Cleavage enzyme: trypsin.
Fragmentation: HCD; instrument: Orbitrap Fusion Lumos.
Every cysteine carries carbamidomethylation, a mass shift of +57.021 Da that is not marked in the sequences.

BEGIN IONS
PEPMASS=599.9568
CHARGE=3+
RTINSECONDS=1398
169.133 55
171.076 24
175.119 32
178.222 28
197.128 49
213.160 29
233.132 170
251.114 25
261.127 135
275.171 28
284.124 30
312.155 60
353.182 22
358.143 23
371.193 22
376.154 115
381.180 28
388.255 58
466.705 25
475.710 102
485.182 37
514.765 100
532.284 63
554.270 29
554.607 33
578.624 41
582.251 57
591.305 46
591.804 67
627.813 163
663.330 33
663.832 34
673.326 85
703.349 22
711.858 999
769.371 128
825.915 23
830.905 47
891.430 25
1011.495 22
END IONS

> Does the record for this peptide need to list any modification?
Yes: oxidation on M1.

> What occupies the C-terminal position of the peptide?
That is arginine (R).

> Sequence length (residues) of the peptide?
The peptide is 15 residues long.

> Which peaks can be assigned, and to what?
y1	175.119
y4	532.284
y8(2+)	514.765
y10(2+)	627.813
y11(2+)	663.330
y12(2+)	711.858
y13(2+)	769.371
y14(2+)	825.915
b2	261.127
b3	376.154
y8-17	1011.495
y12-17(2+)	703.349
b2-64	197.128
b3-64	312.155
b3-18	358.143
a2	233.132
prec-64(3+)	578.624
internal-DPA	284.124
y11(2+)+i	663.832

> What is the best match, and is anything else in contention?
{"M(+15.99)LDPAPEPQRDQTQR": 0.99}

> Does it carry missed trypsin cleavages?
No cut occurred after R10, so the count is 1.

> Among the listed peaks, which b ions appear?
b2 and b3.